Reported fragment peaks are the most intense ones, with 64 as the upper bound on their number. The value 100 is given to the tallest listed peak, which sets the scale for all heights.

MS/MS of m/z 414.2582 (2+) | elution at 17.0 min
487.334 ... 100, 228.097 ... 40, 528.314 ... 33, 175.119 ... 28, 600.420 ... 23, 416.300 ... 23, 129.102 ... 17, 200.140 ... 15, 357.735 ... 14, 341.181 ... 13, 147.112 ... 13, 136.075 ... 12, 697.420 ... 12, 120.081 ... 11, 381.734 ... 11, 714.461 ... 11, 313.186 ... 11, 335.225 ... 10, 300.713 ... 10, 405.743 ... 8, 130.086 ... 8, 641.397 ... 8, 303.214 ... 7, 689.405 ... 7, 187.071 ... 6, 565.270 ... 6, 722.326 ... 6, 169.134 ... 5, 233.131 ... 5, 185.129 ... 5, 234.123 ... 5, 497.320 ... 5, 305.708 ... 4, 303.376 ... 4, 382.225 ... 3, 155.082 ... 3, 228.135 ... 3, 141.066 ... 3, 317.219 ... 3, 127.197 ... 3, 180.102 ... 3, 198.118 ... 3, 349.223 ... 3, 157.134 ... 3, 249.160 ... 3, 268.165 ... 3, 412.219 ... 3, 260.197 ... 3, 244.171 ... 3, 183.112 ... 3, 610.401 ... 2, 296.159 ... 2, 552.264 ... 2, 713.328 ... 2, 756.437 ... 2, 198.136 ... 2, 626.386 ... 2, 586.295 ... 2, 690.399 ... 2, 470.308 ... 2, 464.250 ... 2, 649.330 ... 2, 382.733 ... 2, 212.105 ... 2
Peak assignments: 157.134 internal-IA-CO; 175.119 y1; 185.129 internal-IA; 200.140 internal-NI-CO; 228.097 b2; 228.135 internal-NI; 244.171 y4 2+; 300.713 y5 2+; 303.214 y2; 313.186 a3; 341.181 b3; 349.223 y6-NH3 2+; 357.735 y6 2+; 405.743 parent-NH3 2+; 412.219 b4; 416.300 y3; 470.308 y4-NH3; 487.334 y4; 600.420 y5; 714.461 y6
Possible sequences:
- [Acetyl]-ANIAIKR	0.50
- [Acetyl]-ANLALKR	0.50
Mass alone cannot separate the I and L versions.
Measured neutral mass: 826.502 Da

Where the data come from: The sample was obtained from Stylophora pistillata. Conditions of this sample: material: whole body tissue; treatment: seawater pCO2 ~480 ppm (control); time: 62 days; medium: seawater at 28 C; method: Q Exactive HF, label-free. Cleavage enzyme: trypsin. MS/MS fragmentation: HCD.